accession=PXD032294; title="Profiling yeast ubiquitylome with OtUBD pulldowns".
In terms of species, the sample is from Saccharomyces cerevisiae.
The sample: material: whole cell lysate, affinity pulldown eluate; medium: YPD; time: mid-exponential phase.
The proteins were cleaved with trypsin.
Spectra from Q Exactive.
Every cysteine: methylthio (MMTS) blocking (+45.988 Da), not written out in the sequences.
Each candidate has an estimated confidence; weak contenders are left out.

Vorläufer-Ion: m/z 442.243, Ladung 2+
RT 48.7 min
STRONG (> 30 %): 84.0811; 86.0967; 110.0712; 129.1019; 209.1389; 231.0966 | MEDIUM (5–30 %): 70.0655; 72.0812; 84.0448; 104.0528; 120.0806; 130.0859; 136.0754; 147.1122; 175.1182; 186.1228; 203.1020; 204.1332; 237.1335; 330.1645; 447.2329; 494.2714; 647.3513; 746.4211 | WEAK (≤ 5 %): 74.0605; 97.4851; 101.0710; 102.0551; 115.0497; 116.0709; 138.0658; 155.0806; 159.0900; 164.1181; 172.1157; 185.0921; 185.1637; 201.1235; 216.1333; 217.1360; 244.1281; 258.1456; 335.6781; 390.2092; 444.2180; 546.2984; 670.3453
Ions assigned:
110.0712 imm(H)
129.1019 y1-H2O
209.1389 a2
84.0811 imm(K-NH3)
72.0812 imm(V)
237.1335 b2
147.1122 y1
647.3513 y6
204.1332 y2
130.0859 y1-NH3
447.2329 y4
746.4211 y7
186.1228 y2-H2O
494.2714 b5
74.0605 imm(T)
546.2984 y5
258.1456 internal-TVG
390.2092 y3
159.0900 imm(W)
201.1235 internal-VT
Plausible peptides:
1) HVTVGWGK | very high, 99%
PTMs: none; Calculated monoisotopic mass: 882.4712 Da; From protein: Elongator complex protein 1 (IKI3, Q06706); Position in protein: 191-198; Species: Saccharomyces cerevisiae; Precursor neutral mass: 882.471 Da